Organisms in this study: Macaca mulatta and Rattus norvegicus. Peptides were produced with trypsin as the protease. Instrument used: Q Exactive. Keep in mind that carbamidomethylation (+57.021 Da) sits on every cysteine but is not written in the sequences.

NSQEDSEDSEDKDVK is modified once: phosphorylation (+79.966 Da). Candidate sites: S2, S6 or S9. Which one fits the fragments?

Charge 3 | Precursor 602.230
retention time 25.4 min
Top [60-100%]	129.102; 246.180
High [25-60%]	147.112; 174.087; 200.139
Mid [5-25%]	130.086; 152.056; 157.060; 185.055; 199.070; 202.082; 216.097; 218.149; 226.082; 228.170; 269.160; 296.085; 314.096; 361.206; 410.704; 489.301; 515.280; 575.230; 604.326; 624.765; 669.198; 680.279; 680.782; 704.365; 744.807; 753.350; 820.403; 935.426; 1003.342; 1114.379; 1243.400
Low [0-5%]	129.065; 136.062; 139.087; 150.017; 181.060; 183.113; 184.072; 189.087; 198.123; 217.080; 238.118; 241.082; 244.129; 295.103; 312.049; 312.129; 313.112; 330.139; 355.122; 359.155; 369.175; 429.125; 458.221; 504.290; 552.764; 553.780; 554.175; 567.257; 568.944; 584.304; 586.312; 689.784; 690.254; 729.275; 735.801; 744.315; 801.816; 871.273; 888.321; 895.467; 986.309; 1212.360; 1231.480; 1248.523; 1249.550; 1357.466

Localization to S6 is in line with y7^2 at 410.704, y7 at 820.403 and y8 at 935.426; localization to S9 is not. Ion evidence (b2 at 202.082 and b3 at 330.139) fits S6, not S2. The modification is located at S6, i.e. NSQEDS[+79.9663]EDSEDKDVK.

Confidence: 0.99
Annotation: 129.10 is y1-H2O, 130.09 is y1-NH3, 147.11 is y1, 174.09 is a2, 184.07 is b2-H2O, 185.06 is b2-NH3, 189.09 is int. SE-CO, 199.07 is int. SE-H2O, 202.08 is b2, 216.10 is int. SQ, 217.08 is int. SE, 228.17 is y2-H2O, 244.13 is int. DK, 246.18 is y2, 312.13 is b3-H2O, 313.11 is b3-NH3, 330.14 is b3, 359.16 is int. DKD, 361.21 is y3, 410.70 is y7^2, 458.22 is int. DKDV, 489.30 is y4, 586.31 is y5-H2O, 604.33 is y5, 624.77 is y11-H3PO4^2, 820.40 is y7, 935.43 is y8, 1248.52 is y11-H3PO4